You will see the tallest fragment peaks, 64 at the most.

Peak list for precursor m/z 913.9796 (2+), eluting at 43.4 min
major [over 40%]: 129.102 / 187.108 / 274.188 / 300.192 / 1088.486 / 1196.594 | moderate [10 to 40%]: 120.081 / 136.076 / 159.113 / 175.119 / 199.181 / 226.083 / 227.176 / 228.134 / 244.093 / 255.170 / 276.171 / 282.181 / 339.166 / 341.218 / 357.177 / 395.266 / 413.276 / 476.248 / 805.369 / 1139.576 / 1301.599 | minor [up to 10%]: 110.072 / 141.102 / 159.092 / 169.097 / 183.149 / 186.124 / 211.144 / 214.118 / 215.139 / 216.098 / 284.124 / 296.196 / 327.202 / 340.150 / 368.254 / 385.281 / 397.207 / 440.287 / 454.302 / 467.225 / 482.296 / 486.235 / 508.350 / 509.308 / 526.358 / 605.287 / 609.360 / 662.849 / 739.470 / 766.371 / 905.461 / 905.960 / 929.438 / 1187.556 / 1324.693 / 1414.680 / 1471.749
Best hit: SVILLNVPADAEESDVR (prob. 99%)
PTMs: none | Molecular formula: C78H131N21O29 | Calculated mass: 1825.9422 Da | Mass error: +1.4 ppm | Bond coverage: 11 of 16 | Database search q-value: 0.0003 | Neutral mass: 1825.945 Da | Residues the ladder does not order: S1-V2, P8-D10, A11-E12, S14-D15
Interpreted peaks: 1088.486 (y(10)), 300.192 (b(3)), 274.188 (y(2)), 187.108 (b(2)), 413.276 (b(4)), 175.119 (y(1)), 805.369 (y(7)), 227.176 (int IL), 395.266 (b(4)-H2O), 159.113 (a(2)), 1301.599 (y(12)), 341.218 (int LLN), 199.181 (int IL-CO), 282.181 (b(3)-H2O), 228.134 (int LN), 476.248 (y(4)), 526.358 (b(5)), 1414.680 (y(13)), 1187.556 (y(11)), 508.350 (b(5)-H2O), 905.960 (prec-NH3 2+ isotope), 385.281 (a(4)), 739.470 (b(7)), 186.124 (int NV-CO), 327.202 (int LNV), 440.287 (int LLNV), 605.287 (y(5)), 214.118 (int NV), 905.461 (prec-NH3 2+), 454.302 (int ILLN), 284.124 (int PAD), 169.097 (b(2)-H2O)

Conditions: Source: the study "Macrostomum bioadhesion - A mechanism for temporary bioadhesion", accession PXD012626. The material is from Macrostomum lignano. Sample conditions: strain: DV1. Digestion of the proteins employed trypsin. The instrument was Q Exactive, and the fragmentation method was HCD.